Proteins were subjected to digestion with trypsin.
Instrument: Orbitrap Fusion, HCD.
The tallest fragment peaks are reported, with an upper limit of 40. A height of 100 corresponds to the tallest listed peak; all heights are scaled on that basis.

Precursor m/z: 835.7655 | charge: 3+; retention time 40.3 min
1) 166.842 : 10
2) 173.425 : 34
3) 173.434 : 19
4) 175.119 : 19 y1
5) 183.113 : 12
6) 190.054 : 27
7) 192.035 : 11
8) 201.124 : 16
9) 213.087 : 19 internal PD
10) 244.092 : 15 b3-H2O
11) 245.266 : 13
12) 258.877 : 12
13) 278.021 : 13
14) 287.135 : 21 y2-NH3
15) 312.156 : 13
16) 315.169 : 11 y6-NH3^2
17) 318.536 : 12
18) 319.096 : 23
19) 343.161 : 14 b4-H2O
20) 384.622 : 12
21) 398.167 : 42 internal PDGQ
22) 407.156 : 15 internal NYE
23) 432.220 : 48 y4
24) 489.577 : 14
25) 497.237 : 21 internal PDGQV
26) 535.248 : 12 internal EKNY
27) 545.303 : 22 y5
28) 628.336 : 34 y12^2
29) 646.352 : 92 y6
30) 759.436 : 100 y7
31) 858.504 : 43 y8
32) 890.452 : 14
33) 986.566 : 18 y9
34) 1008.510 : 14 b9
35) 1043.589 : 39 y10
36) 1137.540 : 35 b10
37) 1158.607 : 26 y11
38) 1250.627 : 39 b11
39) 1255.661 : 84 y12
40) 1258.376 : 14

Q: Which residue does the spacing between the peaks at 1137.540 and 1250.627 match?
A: Taking the difference yields 113.087, in agreement with leucine or isoleucine (L/I), residue mass 113.084.

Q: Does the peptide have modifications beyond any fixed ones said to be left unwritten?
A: Modifications to report: none.

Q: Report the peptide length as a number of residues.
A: It contains 23 residues.

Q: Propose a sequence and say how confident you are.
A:
1. SSSVIEKNYELPDGQVITIGAER, probability 99%

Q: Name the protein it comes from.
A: Actin 2 (U3N2R7, Beta vulgaris), residues 87 to 109.

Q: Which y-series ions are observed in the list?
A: y1, y4, y5, y6, y7, y8, y9, y10, y11 and y12.

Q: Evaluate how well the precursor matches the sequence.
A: Calculation gives m/z 835.7659, hence an error of -0.5 ppm.